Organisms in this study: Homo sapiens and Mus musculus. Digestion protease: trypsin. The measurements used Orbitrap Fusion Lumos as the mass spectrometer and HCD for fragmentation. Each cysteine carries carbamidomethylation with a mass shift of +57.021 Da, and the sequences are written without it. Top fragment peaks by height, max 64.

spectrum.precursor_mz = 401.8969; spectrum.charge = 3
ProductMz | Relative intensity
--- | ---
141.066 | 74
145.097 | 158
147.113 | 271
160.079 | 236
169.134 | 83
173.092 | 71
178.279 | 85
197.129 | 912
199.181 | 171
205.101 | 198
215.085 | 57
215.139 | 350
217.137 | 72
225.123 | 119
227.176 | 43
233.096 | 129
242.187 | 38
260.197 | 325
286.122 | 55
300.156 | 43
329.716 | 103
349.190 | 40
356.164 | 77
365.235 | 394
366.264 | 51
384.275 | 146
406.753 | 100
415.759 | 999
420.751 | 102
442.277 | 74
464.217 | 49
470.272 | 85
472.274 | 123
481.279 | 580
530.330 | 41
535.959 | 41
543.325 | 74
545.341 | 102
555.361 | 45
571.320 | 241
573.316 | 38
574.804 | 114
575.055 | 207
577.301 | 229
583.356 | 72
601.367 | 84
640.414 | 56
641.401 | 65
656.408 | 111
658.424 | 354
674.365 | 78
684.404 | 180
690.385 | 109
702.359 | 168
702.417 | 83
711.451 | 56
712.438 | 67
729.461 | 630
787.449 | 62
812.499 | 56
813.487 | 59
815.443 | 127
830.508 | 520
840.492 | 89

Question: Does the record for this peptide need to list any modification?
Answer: The answer is no.

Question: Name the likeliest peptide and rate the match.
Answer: ELMTALRELK (99%)

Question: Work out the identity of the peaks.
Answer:
ion	m/z
int(TA-CO)	145.097
y1	147.113
int(TA)	173.092
int(MT-CO)	205.101
int(MT-H2O)	215.085
a2	215.139
b2-H2O	225.123
int(MT)	233.096
y2-H2O	242.187
y2	260.197
y5++	329.716
b3-H2O	356.164
y6++	365.235
y7-H2O++	406.753
y7++	415.759
int(TALR)	442.277
int(ALRE)	470.272
y8-H2O++	472.274
y8++	481.279
y4	545.341
y5-H2O	640.414
y5-NH3	641.401
y5	658.424
y6-H2O	711.451
y6-NH3	712.438
y6	729.461
a7	787.449
y7-H2O	812.499
y7-NH3	813.487
b7	815.443
y7	830.508

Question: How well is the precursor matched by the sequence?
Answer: We calculate m/z 401.8970, so the error is -0.4 ppm.

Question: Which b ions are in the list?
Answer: b7.

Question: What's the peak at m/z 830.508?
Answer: The signal at m/z 830.508 corresponds to y7, namely the last 7 residues (TALRELK), charge 1+.

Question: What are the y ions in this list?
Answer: y1, y2, y4, y5, y6, y7 and y8.